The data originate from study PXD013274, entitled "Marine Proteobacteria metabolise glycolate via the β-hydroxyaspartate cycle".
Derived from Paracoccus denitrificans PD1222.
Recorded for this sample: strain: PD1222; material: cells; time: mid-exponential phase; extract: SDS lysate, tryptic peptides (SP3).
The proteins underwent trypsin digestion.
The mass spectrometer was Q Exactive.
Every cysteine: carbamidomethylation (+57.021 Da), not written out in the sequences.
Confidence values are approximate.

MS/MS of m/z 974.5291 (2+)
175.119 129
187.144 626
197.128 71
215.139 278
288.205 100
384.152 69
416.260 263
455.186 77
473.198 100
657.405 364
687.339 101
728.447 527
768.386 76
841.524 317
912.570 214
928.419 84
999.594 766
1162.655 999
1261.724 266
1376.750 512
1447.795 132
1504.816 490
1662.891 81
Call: TIAGTGADVYSAIAGAIGALR (confidence 0.99)
Elemental formula: C85H142N24O28
Calculated mass: 1947.0425 Da
Mass error: +0.6 ppm
Explained intensity: 95%
Bond coverage: 15 of 20
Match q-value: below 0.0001
From protein: Citrate synthase (Pden_1347, A1B1Q7)
Taxon: Paracoccus denitrificans
Precursor neutral mass: 1947.044 Da
Peak assignments:
175.119 y1
187.144 a2
197.128 b2-H2O
215.139 b2
288.205 y2
416.260 y4
657.405 y7
687.339 b8
728.447 y8
768.386 b9-H2O
841.524 y9
912.570 y10
999.594 y11
1162.655 y12
1261.724 y13
1376.750 y14
1447.795 y15
1504.816 y16
1662.891 y18